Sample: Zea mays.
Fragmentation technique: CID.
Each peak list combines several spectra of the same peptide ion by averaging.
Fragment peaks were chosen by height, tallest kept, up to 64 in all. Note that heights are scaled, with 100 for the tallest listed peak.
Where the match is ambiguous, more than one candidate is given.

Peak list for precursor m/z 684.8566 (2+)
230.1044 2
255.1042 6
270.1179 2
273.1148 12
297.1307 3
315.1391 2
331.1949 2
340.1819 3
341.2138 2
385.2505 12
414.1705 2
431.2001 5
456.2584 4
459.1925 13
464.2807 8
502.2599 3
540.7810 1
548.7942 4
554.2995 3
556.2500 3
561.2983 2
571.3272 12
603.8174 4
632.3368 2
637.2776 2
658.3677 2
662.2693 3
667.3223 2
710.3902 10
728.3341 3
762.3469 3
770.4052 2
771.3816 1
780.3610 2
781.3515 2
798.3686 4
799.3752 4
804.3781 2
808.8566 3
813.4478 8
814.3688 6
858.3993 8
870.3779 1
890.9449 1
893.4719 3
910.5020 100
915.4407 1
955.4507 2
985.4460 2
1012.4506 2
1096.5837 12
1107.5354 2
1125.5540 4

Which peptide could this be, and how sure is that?
1) GSQWPELWPLR 99%

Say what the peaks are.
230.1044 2 ?
255.1042 6 b3-H2O
270.1179 2 ?
273.1148 12 b3
297.1307 3 ?
315.1391 2 internal QW
331.1949 2 ?
340.1819 3 internal PEL
341.2138 2 ?
385.2505 12 y3
414.1705 2 ?
431.2001 5 a4
456.2584 4 ?
459.1925 13 b4
464.2807 8 ?
502.2599 3 ?
540.7810 1 ?
548.7942 4 y8++
554.2995 3 y4-NH3
556.2500 3 b5
561.2983 2 ?
571.3272 12 y4
603.8174 4 y9-H2O++
632.3368 2 ?
637.2776 2 ?
658.3677 2 ?
662.2693 3 ?
667.3223 2 ?
710.3902 10 ?
728.3341 3 ?
762.3469 3 ?
770.4052 2 ?
771.3816 1 ?
780.3610 2 b7-H2O
781.3515 2 b7-H2O 13C
798.3686 4 b7
799.3752 4 b7 13C
804.3781 2 ?
808.8566 3 ?
813.4478 8 y6
814.3688 6 ?
858.3993 8 ?
870.3779 1 ?
890.9449 1 ?
893.4719 3 y7-NH3
910.5020 100 y7
915.4407 1 ?
955.4507 2 ?
985.4460 2 ?
1012.4506 2 ?
1096.5837 12 y8
1107.5354 2 ?
1125.5540 4 ?

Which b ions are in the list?
b3, b4, b5 and b7.

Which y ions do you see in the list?
y3, y4, y6, y7 and y8.

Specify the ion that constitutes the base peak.
The ion observed at m/z 910.5020 is y7. It represents the last 7 residues (PELWPLR), charge 1+.

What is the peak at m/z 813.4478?
The annotation at m/z 813.4478 is y6, which stands for the last 6 residues (ELWPLR), charge 1+.